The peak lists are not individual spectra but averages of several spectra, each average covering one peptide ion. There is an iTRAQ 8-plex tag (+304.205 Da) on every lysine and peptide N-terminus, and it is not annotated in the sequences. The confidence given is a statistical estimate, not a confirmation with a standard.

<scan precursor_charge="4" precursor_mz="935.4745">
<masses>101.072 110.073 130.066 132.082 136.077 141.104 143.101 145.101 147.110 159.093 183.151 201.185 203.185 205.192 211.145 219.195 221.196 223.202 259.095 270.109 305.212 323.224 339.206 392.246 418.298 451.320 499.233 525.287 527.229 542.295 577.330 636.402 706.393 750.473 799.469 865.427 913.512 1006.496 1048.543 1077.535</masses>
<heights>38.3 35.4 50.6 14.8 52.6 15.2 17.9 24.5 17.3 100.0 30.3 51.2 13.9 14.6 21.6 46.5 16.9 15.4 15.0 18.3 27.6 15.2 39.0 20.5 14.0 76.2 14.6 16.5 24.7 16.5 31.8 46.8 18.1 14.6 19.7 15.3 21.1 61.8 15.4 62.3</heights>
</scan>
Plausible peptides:
* SGQQWDAPN[Deamidated]GWAPLQWVATEGLQNYGQK, probability 90%
Formula: C155[13C]14H248N44[15N]2O50
Calculated monoisotopic mass: 3737.8688 Da
Matched intensity: 60%
Bonds covered: 8 of 27
Residues whose order the peaks leave open: G2-Q3, Q4-D6, P8-Q23, G26-Q27
Peak assignments:
| m/z | ion |
|---|---|
| 101.07 | immonium Q |
| 136.08 | immonium Y |
| 159.09 | immonium W |
| 183.15 | internal-PL-CO |
| 211.15 | internal-PL |
| 270.11 | internal-PN[Deamidated]G |
| 305.21 | tag ion |
| 339.21 | internal-PLQ |
| 392.25 | b1 |
| 451.32 | y1 |
| 525.29 | internal-PLQW |
| 527.23 | internal-PN[Deamidated]GWA |
| 577.33 | b3 |
| 636.40 | y3 |
| 799.47 | y4 |
| 913.51 | y5 |
| 1006.50 | b6 |
| 1077.54 | b7 |

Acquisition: In terms of species, the sample is from Escherichia coli. Peptides were fragmented with HCD.